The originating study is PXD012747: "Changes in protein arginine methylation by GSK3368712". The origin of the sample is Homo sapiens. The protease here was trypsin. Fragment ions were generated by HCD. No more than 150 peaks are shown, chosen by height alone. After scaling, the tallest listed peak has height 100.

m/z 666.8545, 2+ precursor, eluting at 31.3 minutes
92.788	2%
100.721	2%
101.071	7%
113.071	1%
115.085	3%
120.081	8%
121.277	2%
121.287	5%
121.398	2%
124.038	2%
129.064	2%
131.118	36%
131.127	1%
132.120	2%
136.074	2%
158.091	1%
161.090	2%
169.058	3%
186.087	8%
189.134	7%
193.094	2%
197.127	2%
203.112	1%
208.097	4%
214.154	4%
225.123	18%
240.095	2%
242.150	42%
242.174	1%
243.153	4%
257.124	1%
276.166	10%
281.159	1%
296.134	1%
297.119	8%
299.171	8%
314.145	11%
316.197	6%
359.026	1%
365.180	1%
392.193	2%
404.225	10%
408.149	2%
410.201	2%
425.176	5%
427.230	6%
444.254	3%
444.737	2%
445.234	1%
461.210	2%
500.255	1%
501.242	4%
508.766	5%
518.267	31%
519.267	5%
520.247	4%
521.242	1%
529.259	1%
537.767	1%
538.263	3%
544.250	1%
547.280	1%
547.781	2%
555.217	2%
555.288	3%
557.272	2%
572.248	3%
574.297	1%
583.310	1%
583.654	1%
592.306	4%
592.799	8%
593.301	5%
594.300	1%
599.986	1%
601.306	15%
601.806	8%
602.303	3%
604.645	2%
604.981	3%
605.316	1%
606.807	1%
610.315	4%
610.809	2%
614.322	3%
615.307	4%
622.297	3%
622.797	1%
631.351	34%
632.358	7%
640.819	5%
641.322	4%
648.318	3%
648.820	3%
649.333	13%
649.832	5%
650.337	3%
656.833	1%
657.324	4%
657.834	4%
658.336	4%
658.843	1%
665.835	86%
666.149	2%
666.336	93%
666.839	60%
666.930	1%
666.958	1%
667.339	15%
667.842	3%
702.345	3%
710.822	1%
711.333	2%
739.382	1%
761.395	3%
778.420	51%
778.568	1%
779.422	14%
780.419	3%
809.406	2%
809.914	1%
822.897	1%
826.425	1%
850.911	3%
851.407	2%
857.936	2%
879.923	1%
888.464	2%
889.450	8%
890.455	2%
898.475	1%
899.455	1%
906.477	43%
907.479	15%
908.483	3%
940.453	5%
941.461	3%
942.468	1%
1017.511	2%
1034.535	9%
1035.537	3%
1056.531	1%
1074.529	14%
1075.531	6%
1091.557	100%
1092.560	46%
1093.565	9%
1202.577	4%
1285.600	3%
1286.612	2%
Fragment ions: 189.134 (y_1); 276.166 (y_2); 404.225 (y_3); 518.267 (y_4); 631.351 (y_5); 778.420 (y_6); 906.477 (y_7); 1034.535 (y_8); 1091.557 (y_9); 610.315 (y_10++); 242.150 (b_2); 299.171 (b_3); 427.230 (b_4); 555.288 (b_5); 500.255 (y_4-H2O); 501.242 (y_4-NH3); 614.322 (y_5-NH3); 761.395 (y_6-NH3); 888.464 (y_7-H2O); 889.450 (y_7-NH3); 444.737 (y_7-H2O++); 1017.511 (y_8-NH3); 508.766 (y_8-H2O++); 1074.529 (y_9-NH3); 537.767 (y_9-NH3++); 601.306 (y_10-H2O++); 225.123 (b_2-NH3); 281.159 (b_3-H2O); 410.201 (b_4-NH3); 538.263 (b_5-NH3); 214.154 (a_2); 658.336 (prec-NH3++); 158.091 (int QG-CO); 186.087 (int QG); 257.124 (int QQ); 314.145 (int QGQ); 101.071 (immonium Q); 120.081 (immonium F); 243.153 (b_2 M+1); 445.234 (y_7-H2O++ M+1); 519.267 (y_4 M+1); 601.806 (y_10-H2O++ M+1); 602.303 (y_10-H2O++ M+2); 632.358 (y_5 M+1); 658.843 (prec-NH3++ M+1); 779.422 (y_6 M+1); 780.419 (y_6 M+2); 890.455 (y_7-NH3 M+1); 907.479 (y_7 M+1); 908.483 (y_7 M+2); 1035.537 (y_8 M+1); 1075.531 (y_9-NH3 M+1); 1092.560 (y_9 M+1); 1093.565 (y_9 M+2)
Leading candidate: LQGQQFLNQSR[+14.0157]
Match confidence: 99%
Theoretical neutral mass: 1331.6946 Da | Share of listed intensity explained: 54% | Bond coverage: 10 of 10 | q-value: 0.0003 | Source protein: Nuclear receptor coactivator 3 (NCOA3, Q9Y6Q9) | Organism: Homo sapiens | Measured neutral mass: 1331.694 Da